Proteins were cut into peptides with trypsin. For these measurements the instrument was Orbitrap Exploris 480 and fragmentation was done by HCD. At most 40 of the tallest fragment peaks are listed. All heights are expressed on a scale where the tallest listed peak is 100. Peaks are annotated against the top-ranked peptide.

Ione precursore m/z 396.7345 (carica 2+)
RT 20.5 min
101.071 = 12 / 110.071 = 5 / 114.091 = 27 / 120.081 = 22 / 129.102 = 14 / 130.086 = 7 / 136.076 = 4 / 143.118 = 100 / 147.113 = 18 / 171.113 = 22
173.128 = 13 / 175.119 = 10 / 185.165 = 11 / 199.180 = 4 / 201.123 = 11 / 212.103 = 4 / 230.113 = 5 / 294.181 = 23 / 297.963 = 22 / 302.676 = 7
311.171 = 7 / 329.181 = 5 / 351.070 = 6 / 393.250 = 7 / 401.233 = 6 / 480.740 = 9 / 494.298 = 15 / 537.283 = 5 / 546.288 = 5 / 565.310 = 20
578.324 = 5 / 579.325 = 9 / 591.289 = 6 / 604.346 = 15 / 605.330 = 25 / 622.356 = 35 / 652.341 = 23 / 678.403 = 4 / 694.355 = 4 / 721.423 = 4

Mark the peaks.
immonium Q	101.071
immonium F	120.081
y1-H2O	129.102
y1-NH3	130.086
a2	143.118
y1	147.113
b2	171.113
int TV-CO	173.128
int TV	201.123
int QT-H2O	212.103
int QT	230.113
y2	294.181
y5-H2O++	302.676
int VQT-H2O	311.171
int VQT	329.181
y3	393.250
y4	494.298
y5-H2O	604.346
y5-NH3	605.330
y5	622.356
y6	721.423

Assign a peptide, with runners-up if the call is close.
AVQTVFK [confident]

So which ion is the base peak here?
m/z 143.118 is identified as a2, representing the first 2 residues (AV), charge 1+, minus CO.

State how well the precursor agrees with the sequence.
Calculated m/z: 396.7343; error: +0.4 ppm.

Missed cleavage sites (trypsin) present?
No, none.

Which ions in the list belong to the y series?
y1, y2, y3, y4, y5 and y6.